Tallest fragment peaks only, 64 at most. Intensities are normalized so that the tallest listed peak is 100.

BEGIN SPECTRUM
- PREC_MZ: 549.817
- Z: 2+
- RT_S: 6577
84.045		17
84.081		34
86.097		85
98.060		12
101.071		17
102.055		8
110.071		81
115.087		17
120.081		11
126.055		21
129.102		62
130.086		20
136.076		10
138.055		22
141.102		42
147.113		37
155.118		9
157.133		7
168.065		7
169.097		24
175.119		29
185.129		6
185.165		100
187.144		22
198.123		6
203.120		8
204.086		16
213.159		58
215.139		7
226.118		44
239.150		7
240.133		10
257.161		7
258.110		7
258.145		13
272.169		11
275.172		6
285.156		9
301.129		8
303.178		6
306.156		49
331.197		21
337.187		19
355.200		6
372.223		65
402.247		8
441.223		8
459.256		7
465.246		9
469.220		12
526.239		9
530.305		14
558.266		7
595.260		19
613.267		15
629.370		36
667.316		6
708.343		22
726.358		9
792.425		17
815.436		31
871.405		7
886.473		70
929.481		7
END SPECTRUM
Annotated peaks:
ion	m/z
a2	185.165
imm. L/I	86.097
y8	886.473
b2	213.159
y5	629.370
y7	815.436
y1	175.119
imm. Q	101.071
imm. E-H2O	84.045
y4	530.305
imm. E	102.055
y3	402.247
int AGE	258.110
y2	303.178
Match: VLAGEVQVQR (confidence 0.99)
Molecular formula: C47H83N15O15
Calculated mass: 1097.6193 Da
Bonds covered: 7 of 9
Species: Callithrix jacchus
Neutral mass: 1097.619 Da
Residues whose order the peaks leave open: V1-L2, G4-E5

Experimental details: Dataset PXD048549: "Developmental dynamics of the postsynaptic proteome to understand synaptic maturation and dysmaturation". Organisms in this study: Callithrix jacchus and Mus musculus. The sample: health: normal; time: adult; extract: postsynaptic density fraction. The protein sample was treated with trypsin for digestion. Instrument = Q Exactive HF-X; fragmentation = HCD.